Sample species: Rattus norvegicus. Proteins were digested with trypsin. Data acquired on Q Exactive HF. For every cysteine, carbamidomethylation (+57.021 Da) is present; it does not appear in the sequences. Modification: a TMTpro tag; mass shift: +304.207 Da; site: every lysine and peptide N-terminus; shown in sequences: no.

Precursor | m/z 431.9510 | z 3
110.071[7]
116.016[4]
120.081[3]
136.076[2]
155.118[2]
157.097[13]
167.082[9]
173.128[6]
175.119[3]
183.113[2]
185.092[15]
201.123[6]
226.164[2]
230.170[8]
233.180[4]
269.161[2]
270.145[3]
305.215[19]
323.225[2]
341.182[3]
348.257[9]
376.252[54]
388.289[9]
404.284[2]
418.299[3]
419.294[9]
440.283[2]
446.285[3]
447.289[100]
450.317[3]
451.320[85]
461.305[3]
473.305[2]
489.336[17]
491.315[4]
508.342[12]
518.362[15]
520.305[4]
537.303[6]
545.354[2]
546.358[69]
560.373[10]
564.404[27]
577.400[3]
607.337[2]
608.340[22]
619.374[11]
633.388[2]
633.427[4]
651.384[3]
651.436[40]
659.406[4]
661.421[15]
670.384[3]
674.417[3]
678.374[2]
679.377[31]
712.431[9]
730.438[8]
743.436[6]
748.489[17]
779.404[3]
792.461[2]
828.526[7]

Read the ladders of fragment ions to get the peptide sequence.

The precursor at m/z 431.9510, charge 3+, has a neutral mass of 1292.831 Da.

In the y series, reading runs from the C-terminus and begins at water plus a proton (19.018):
y1 451.320: +432.302 = K(+304.21)
y2 564.404: +113.084 = L/I
y3 651.436: +87.032 = S
y4 748.489: +97.053 = P
Beyond the last y ion, up to the whole peptide (MH+): 545.35 = a gap that fits L/I + Q, after taking off the terminal +304.21 (order open)

b ladder from the N-terminus, baseline proton = 1.007:
b1 376.252: +375.245 = A with the terminal +304.21
b2 447.289: +71.037 = A
b3 546.358: +99.069 = V
b5 730.438: +184.080 = a gap that fits P + S (order open)
MH+ - H2O - last b ion: 545.39 = a gap that fits K(+304.21) + L/I (order open)

The matched sequence, AAVPSIK, has a theoretical mass of 1292.831 Da. The steps do not tell L from I, so the letters chosen there are not shown by the ladders.

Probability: 0.99
Peak annotations: 157.10 -> int PS-CO, 167.08 -> int PS-H2O, 173.13 -> int SI-CO, 183.11 -> int SI-H2O, 185.09 -> int PS, 201.12 -> int SI, 226.16 -> y1++, 305.22 -> whole tag, 348.26 -> a1, 376.25 -> b1, 419.29 -> a2, 447.29 -> b2, 451.32 -> y1, 518.36 -> a3, 546.36 -> b3, 564.40 -> y2, 633.43 -> y3-H2O, 651.44 -> y3, 712.43 -> b5-H2O, 730.44 -> b5, 748.49 -> y4